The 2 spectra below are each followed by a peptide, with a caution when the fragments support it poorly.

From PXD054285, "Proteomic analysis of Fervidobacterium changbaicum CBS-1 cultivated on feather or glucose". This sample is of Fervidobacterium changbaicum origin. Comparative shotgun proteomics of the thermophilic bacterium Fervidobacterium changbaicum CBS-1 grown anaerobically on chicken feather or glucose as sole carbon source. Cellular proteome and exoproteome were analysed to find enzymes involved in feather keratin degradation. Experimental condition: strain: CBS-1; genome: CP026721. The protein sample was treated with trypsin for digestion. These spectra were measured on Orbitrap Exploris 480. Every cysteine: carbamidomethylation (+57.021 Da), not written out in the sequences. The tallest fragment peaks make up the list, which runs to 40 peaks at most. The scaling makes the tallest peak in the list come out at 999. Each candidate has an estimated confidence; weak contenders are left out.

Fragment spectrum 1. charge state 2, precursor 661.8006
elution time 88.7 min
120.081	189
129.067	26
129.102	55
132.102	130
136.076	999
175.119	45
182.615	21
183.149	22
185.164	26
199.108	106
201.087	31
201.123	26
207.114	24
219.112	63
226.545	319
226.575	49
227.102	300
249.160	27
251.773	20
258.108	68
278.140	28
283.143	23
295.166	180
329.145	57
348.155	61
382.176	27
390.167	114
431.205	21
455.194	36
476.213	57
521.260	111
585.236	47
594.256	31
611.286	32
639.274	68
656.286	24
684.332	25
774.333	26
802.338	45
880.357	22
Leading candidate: FAEQYYPEYI, 0.50 / FAEQYYPEYL, 0.50
Mass alone cannot separate the I and L versions.
Ion assignments (top candidate): y1 at 132.102 | y2 at 295.166 | y4 at 521.260 | b2 at 219.112 | b3 at 348.155 | b4 at 476.213 | b5 at 639.274 | b6 at 802.338 | a5 at 611.286 | internal-PE-CO at 199.108 | internal-AE at 201.087 | internal-PE at 227.102 | internal-EQ at 258.108 | internal-AEQ at 329.145 | internal-YPE at 390.167 | internal-QYY at 455.194 | imm(F) at 120.081 | imm(Y) at 136.076

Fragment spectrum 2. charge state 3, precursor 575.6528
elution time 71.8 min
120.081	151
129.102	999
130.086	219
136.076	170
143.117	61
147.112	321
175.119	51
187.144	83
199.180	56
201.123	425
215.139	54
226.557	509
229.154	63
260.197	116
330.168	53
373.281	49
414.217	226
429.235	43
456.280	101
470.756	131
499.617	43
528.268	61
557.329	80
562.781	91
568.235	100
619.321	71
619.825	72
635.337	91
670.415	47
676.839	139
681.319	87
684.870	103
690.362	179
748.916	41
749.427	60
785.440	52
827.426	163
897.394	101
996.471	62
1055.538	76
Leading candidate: DLKVTLDIHDSDILK, 0.65 / DIKVTLDIHDSDILK, 0.30
Mass alone cannot separate the I and L versions.
Ion assignments (top candidate): y1 at 147.112 | y2 at 260.197 | y3 at 373.281 | y3++ at 187.144 | y6 at 690.362 | y7 at 827.426 | y7++ at 414.217 | y8++ at 470.756 | y9 at 1055.538 | y9++ at 528.268 | y11++ at 635.337 | y12++ at 684.870 | y13++ at 748.916 | y13+++ at 499.617 | b4 at 456.280 | b5 at 557.329 | b6 at 670.415 | b7 at 785.440 | b11++ at 619.321 | b12++ at 676.839 | y1-H2O at 129.102 | y1-NH3 at 130.086 | a2 at 201.123 | internal-TL at 215.139 | internal-TLD at 330.168 | internal-VTLD at 429.235 | b11++ 13C at 619.825